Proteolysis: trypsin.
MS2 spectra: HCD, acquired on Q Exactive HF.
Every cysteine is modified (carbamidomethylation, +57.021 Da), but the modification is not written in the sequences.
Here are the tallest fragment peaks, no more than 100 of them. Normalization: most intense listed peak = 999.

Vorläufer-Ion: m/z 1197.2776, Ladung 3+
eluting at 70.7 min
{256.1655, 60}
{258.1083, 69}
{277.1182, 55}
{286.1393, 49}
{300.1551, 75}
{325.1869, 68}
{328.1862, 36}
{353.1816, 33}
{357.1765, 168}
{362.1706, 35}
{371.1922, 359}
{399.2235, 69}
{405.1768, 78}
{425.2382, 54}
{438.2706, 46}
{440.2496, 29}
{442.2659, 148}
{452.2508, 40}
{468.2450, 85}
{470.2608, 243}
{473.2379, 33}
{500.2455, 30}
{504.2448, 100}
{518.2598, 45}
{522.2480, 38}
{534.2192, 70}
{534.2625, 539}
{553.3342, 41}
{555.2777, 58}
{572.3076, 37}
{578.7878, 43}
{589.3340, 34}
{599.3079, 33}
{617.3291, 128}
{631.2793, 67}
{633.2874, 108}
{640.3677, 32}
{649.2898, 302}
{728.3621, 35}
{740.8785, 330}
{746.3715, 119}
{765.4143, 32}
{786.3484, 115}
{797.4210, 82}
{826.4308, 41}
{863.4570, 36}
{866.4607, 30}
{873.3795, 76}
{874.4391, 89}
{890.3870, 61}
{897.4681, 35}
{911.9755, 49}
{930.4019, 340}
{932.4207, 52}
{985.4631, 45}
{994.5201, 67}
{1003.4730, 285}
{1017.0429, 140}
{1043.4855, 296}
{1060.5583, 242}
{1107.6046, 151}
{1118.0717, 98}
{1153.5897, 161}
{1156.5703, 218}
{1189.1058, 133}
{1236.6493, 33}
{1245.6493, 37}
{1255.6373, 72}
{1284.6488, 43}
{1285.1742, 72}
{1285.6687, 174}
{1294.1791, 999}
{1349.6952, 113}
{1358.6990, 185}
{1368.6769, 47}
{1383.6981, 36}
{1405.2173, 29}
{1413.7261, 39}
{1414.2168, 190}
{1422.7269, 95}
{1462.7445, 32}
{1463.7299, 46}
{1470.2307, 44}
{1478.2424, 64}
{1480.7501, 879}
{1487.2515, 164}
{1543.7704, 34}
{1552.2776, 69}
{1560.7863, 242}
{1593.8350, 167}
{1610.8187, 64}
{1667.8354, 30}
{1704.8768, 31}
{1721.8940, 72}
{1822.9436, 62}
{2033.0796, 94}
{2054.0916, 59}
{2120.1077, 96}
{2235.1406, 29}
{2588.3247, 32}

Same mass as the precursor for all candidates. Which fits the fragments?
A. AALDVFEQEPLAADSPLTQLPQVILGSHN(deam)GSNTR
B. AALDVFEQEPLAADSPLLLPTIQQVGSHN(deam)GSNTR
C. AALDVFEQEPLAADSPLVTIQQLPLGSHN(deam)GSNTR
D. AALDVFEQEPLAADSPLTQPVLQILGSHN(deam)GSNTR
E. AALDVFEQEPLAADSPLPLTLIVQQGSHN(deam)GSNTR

AALDVFEQEPLAADSPLTQLPQVILGSHN(deam)GSNTR (A).

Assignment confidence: 0.99
Assigned peaks: {"256.17": "b3", "258.11": "internal EQ", "277.12": "internal FE", "300.16": "internal ALD", "325.19": "internal PQV", "328.19": "internal LDV", "353.18": "b4-H2O", "362.17": "internal DVF", "371.19": "b4", "399.22": "internal ALDV", "405.18": "internal FEQ", "438.27": "internal LPQV", "440.25": "internal PLTQ", "442.27": "a5", "452.25": "b5-H2O", "468.25": "internal QEPL", "470.26": "b5", "504.24": "internal VFEQ", "522.25": "y10++", "534.22": "internal FEQE", "534.26": "y5", "553.33": "internal PLTQL", "555.28": "internal PLAADS", "578.79": "y11++", "589.33": "a6", "617.33": "b6", "631.28": "y6-H2O", "649.29": "y6", "728.36": "b7-H2O", "740.88": "y14++", "746.37": "b7", "786.35": "y7", "797.42": "y15++", "873.38": "y8", "911.98": "y17++", "930.40": "y9", "985.46": "b9-H2O", "1003.47": "b9", "1017.04": "y19++", "1043.49": "y10", "1060.56": "y20++", "1118.07": "y21++", "1153.59": "y22++", "1156.57": "y11", "1189.11": "y23++", "1236.65": "y24-H2O++", "1245.65": "y24++", "1255.64": "y12", "1284.65": "b12", "1285.17": "y25-H2O++", "1285.67": "y25-NH3++", "1294.18": "y25++", "1349.70": "y26-H2O++", "1358.70": "y26++", "1383.70": "y13", "1413.73": "y27-H2O++", "1414.22": "y27-NH3++", "1422.73": "y27++", "1462.74": "y14-H2O", "1463.73": "y14-NH3", "1478.24": "y28-H2O++", "1480.75": "y14", "1487.25": "y28++", "1552.28": "y29-NH3++", "1560.79": "y29++", "1593.84": "y15", "1667.84": "y31++", "1704.88": "y16-NH3", "1721.89": "y16", "1822.94": "y17", "2033.08": "y19", "2120.11": "y20", "2235.14": "y21"}